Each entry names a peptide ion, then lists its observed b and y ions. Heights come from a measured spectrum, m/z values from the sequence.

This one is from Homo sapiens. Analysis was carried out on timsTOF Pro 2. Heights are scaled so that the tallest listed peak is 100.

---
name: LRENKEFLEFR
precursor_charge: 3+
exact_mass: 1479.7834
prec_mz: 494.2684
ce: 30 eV
mzs: [322.187,356.195,385.711,399.235,451.230,459.246,564.314,580.309,641.373,711.382,770.416,840.425]
intensities: [20,57,50,41,100,35,48,35,17,11,24,23]
annotation: ["y2","y5^2","b6^2","b3","y3","b7^2","y4","b9^2","b5","y5","b6","y6"]

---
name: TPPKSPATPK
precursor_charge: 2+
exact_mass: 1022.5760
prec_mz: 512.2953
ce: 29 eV
mzs: [244.166,296.160,424.255,511.287,513.303,600.335,679.377,728.430,780.425,825.483,922.536]
intensities: [46,54,22,34,66,40,29,100,35,95,27]
annotation: ["y2","b3","b4","b5","y5","y6","b7","y7","b8","y8","y9"]

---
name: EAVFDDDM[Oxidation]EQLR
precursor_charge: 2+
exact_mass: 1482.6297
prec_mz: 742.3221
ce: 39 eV
mzs: [201.087,288.203,300.155,416.262,545.304,562.251,692.340,792.305,807.367,922.393,1037.420,1068.383,1184.489,1196.441,1354.594]
intensities: [85,29,43,62,50,28,50,54,63,100,93,45,32,8,20]
annotation: ["b2","y2","b3","y3","y4","b5","y5","b7","y6","y7","y8","b9","y9","b10","y11"]

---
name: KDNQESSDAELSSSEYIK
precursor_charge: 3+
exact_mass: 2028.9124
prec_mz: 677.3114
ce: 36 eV
mzs: [244.129,486.231,552.303,615.273,639.335,702.305,726.367,813.399,904.364,926.483,975.401,1055.526,1104.444,1217.528]
intensities: [88,33,41,40,28,44,33,100,24,20,40,34,43,76]
annotation: ["b2","b4","y4","b5","y5","b6","y6","y7","b8","y8","b9","y9","b10","b11"]

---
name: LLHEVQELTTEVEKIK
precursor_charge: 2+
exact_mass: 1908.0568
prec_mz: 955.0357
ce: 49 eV
mzs: [364.234,493.277,517.334,592.345,720.404,745.445,846.493,849.446,947.541,962.531,1060.625,1164.626,1189.667,1317.726,1392.737,1416.794]
intensities: [70,61,20,68,100,50,67,41,47,56,11,50,73,21,8,32]
annotation: ["b3","b4","y4","b5","b6","y6","y7","b7","y8","b8","y9","b10","y10","y11","b12","y12"]

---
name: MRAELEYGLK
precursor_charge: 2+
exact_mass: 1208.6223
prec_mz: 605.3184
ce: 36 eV
mzs: [260.197,480.282,601.313,609.324,722.408,730.355,893.419,922.488,950.440,1063.524]
intensities: [72,42,57,48,40,66,77,20,57,100]
annotation: ["y2","y4","b5","y5","y6","b6","b7","y8","b8","b9"]